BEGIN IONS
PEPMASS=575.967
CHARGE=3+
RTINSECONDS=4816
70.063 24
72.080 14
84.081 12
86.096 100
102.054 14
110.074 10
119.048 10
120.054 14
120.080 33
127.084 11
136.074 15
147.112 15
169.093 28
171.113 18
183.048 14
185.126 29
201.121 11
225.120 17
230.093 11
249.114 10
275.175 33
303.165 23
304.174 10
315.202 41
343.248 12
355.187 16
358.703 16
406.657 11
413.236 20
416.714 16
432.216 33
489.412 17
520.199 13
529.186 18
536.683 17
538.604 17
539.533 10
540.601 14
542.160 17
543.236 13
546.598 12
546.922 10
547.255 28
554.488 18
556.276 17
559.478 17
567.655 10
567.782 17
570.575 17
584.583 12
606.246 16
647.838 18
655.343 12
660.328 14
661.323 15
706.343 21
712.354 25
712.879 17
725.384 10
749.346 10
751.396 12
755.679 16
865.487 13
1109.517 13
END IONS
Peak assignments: no ion series assigned
Best candidate: none found

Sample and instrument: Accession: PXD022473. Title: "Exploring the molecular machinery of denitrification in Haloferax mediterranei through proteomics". Sample source (organism): Haloferax mediterranei ATCC 33500. Sample conditions: strain: R-4 (ATCC 33500); material: membrane fraction (detergent micelles); genotype: wild type; treatment: anaerobic with 50 mM nitrate (denitrifying); time: 6 days anaerobic incubation; medium: 20% salt water with 0.5% yeast extract; extract: Triton X-100 solubilised membrane proteins; method: reversed-phase peptide LC, positive ESI QTOF, Auto MS/MS. Cleaved with trypsin. Which fragmentation method? CID.